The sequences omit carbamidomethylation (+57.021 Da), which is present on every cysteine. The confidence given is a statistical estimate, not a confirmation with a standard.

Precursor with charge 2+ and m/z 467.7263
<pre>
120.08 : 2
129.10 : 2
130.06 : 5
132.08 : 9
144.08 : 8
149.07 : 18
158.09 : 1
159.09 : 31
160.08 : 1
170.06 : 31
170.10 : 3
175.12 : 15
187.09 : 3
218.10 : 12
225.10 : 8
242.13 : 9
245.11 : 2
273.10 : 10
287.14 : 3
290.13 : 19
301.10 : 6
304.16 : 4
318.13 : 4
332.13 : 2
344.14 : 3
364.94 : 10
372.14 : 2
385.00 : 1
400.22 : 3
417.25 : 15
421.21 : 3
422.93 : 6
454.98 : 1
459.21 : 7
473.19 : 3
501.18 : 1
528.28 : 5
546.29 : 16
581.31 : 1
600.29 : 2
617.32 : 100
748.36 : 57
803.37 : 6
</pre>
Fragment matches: 159.09 = immonium W | 175.12 = y1 | 287.14 = y2-NH3 | 290.13 = a2 | 304.16 = y2 | 318.13 = b2 | 332.13 = int MAE | 400.22 = y3-NH3 | 417.25 = y3 | 459.21 = precursor-NH3 2+ | 528.28 = y4-H2O | 546.29 = y4 | 600.29 = y5-NH3 | 617.32 = y5 | 748.36 = y6
Best match: WMAEIER, very high
Theoretical neutral mass: 933.4378 Da; Source protein: Protein lin-52 homolog (LIN52, Q52LA3); Neutral mass: 933.438 Da; Stretches of unproven order: none

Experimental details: The sample is from Homo sapiens. The peptides result from digestion with trypsin. Peptide fragmentation: HCD.